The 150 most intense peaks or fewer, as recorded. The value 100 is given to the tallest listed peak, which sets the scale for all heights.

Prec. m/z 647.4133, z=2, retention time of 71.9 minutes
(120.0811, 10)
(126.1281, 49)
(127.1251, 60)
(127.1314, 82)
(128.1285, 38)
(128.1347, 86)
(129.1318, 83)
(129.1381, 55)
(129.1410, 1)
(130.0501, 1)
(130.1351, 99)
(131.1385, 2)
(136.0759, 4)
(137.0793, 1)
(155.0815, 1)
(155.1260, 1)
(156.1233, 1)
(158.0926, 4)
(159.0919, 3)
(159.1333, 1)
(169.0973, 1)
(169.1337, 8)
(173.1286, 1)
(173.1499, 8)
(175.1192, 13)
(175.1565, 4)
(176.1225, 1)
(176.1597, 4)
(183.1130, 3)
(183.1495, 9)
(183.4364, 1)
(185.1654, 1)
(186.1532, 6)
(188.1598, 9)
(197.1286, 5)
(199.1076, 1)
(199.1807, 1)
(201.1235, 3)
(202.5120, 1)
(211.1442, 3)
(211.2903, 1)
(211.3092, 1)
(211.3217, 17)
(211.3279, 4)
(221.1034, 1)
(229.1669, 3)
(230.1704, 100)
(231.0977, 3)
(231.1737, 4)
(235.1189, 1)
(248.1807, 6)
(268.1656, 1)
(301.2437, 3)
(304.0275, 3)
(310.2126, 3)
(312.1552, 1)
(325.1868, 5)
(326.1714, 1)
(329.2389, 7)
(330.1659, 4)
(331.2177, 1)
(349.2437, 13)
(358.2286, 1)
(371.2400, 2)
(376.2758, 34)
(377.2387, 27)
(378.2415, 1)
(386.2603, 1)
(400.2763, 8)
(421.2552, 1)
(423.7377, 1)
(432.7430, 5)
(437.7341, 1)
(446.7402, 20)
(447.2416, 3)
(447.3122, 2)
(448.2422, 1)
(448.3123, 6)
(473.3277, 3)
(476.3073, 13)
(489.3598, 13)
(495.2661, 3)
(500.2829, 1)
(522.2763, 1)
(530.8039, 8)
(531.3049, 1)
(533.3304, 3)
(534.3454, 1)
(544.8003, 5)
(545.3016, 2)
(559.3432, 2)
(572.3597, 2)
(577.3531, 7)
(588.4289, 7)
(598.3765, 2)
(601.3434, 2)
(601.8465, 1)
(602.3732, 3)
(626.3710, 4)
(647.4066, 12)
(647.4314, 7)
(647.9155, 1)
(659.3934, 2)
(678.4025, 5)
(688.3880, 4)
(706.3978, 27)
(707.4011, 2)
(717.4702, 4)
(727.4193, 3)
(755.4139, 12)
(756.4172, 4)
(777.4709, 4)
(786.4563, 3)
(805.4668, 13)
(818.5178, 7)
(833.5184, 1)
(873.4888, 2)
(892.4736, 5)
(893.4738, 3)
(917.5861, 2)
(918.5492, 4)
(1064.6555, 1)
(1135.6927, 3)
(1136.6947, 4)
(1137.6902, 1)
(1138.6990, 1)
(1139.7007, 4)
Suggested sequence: [+229.1629]-FVTEVIK[+229.1629]
Conf.: almost certain, 99%
Chemical formula: C56[13C]8H106N10[15N]2O15
Calculated mass: 1292.8110 Da
Precursor mass error: +0.8 ppm
Explained intensity: 73%
Backbone bonds with an ion: 6 of 6
Protein match: Carbamoyl-phosphate synthase [ammonia], mitochondrial (Cps1, Q8C196)
Residues: 491-497
Precursor neutral mass: 1292.812 Da
Cleavage: one end was not made by the enzyme
Order taken from the database: none
Peak labels:
- 120.0811: immonium F
- 126.1281: reporter
- 127.1251: reporter
- 127.1314: reporter
- 128.1285: reporter
- 128.1347: reporter
- 129.1318: reporter
- 129.1381: reporter
- 129.1410: reporter
- 130.1351: reporter
- 131.1385: reporter
- 230.1704: tag ion
- 231.1737: tag ion M+1
- 312.1552: internal-VTE-H2O
- 330.1659: internal-VTE
- 349.2437: a1
- 376.2758: y1
- 377.2387: b1
- 378.2415: b1 M+1
- 448.3123: a2
- 476.3073: b2
- 489.3598: y2
- 559.3432: b3-H2O
- 577.3531: b3
- 588.4289: y3
- 678.4025: a4
- 688.3880: b4-H2O
- 706.3978: b4
- 707.4011: b4 M+1
- 717.4702: y4
- 777.4709: a5
- 805.4668: b5
- 818.5178: y5
- 917.5861: y6
- 918.5492: b6

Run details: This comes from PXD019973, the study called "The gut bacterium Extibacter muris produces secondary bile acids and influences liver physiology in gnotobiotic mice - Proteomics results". The sample is from Mus musculus. Liver lysed in urea/CHAPS buffer, desalted, TMT-10-plex labelled; nano-UPLC (C18, 150 min gradient) on Q Exactive HF; search against mouse UniProt in ProteomeDiscoverer 2.2. Recorded for this sample: material: liver. Protein cleavage by trypsin. Mass spectrometer: Q Exactive HF.